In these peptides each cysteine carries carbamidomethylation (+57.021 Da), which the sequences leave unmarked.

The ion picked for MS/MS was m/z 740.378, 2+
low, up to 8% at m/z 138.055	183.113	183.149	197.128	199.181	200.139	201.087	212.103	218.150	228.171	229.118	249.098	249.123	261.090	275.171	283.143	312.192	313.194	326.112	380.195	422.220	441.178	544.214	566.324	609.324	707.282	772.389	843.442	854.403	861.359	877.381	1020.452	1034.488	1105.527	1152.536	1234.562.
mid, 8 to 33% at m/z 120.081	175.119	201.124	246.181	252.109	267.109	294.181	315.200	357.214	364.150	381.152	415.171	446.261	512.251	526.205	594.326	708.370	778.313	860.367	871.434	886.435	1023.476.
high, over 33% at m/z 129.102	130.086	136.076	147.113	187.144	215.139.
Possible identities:
1. TLIEHNYYAEVK (prob. 0.99)
Elemental formula: C68H102N16O21 | Monoisotopic mass: 1478.7405 Da | Cleavages seen: 10 of 11 | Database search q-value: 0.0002 | Source protein: Ribonucleoside-diphosphate reductase (nrdA, Q73QV2) | Observed mass: 1478.741 Da
Peak identities:
| m/z | ion |
|---|---|
| 187.144 | a2 |
| 129.102 | y1-H2O |
| 147.113 | y1 |
| 215.139 | b2 |
| 136.076 | immonium Y |
| 130.086 | y1-NH3 |
| 246.181 | y2 |
| 252.109 | HN internal |
| 886.435 | y7 |
| 871.434 | b7 |
| 512.251 | y8++ |
| 267.109 | EH internal |
| 708.370 | b6 |
| 446.261 | y4 |
| 357.214 | y3-H2O |
| 364.150 | YAE internal |
| 594.326 | b5 |
| 415.171 | HNY internal |
| 381.152 | EHN internal |
| 201.124 | EV-CO internal |
| 1023.476 | y8 |
| 249.098 | EH-H2O internal |
| 544.214 | EHNY internal |
| 609.324 | y5 |
| 201.087 | AE internal |
| 441.178 | NYY internal |
| 772.389 | y6 |
| 228.171 | y2-H2O |
| 854.403 | b7-NH3 |
| 1034.488 | b8 |
| 380.195 | IEH internal |
| 843.442 | a7 |
| 1234.562 | b10 |
| 1105.527 | b9 |
| 229.118 | EV internal |
| 197.128 | b2-H2O |
| 1152.536 | y9 |

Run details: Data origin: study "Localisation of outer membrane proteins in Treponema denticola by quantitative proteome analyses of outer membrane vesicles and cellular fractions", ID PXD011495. The sample derives from Treponema denticola ATCC 35405. The sample: strain: ATCC 35405. Peptides were produced with trypsin as the protease. The data come from Q Exactive.